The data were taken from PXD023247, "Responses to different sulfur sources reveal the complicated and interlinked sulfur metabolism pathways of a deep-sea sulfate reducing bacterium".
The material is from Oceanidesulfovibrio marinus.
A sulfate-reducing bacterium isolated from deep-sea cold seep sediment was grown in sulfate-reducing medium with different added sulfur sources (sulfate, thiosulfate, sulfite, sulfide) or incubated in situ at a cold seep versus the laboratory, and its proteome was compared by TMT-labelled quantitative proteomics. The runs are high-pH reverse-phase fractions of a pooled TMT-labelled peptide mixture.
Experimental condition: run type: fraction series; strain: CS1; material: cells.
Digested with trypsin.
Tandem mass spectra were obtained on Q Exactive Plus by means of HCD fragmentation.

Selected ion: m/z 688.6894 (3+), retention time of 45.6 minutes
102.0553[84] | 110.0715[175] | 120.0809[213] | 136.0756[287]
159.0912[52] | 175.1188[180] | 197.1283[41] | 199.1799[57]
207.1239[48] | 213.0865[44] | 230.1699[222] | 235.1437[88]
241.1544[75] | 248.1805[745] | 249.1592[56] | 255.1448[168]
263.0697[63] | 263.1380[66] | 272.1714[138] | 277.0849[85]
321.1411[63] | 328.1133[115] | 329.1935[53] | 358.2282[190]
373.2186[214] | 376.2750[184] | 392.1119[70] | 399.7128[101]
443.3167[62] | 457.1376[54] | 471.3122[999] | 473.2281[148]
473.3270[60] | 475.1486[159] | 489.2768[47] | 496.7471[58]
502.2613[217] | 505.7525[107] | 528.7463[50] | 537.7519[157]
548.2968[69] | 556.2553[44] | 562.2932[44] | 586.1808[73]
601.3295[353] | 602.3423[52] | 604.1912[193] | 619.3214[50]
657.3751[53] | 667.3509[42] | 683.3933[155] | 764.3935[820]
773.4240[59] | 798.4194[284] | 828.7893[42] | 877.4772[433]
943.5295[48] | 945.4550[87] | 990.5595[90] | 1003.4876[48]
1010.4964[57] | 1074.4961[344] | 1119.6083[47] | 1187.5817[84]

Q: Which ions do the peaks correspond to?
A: 175.12 [y1 +R], 272.17 [y2 +P], 373.22 [y3 +T], 502.26 [y4 +E], 601.33 [y5 +V], 764.39 [y6 +Y], 877.48 [y7 +I], 990.56 [y8 +L], 1119.61 [y9 +E], 358.23 [b1 +[TMT6plex]-Q], 471.31 [b2 +I], 683.39 [b4 +PD], 798.42 [b5 +D], 945.46 [b6 +M[Oxidation]], 1074.50 [b7 +E], 1187.58 [b8 +L], 255.14 [y2-NH3], 1010.50 [b7-CH4SO], 443.32 [a2], 667.35 [precursor-CH4SO³⁺], 213.09 [int. PD], 235.14 [int. YV-CO], 263.07 [int. DM[Oxidation]], 263.14 [int. YV], 277.08 [int. M[Oxidation]E], 328.11 [int. PDD], 392.11 [int. DM[Oxidation]E], 475.15 [int. PDDM[Oxidation]], 604.19 [int. PDDM[Oxidation]E], 102.06 [immonium E], 136.08 [immonium Y], 230.17 [intact tag]

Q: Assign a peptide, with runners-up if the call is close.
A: [TMT6plex]-QIPDDM[Oxidation]ELIYVETPR
Estimated confidence: 99%
Lower-ranked matches: none found

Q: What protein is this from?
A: 2Fe-2S iron-sulfur cluster binding domain-containing protein (E8L03_11880, A0ABX6NH41), residues 843 to 857 (shared; other genes: 1).

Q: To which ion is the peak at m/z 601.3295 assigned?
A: The peak at m/z 601.3295 is the ion y5, which here means the last 5 residues (VETPR), charge 1+.

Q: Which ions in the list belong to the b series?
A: b1, b2, b4, b5, b6, b7 and b8.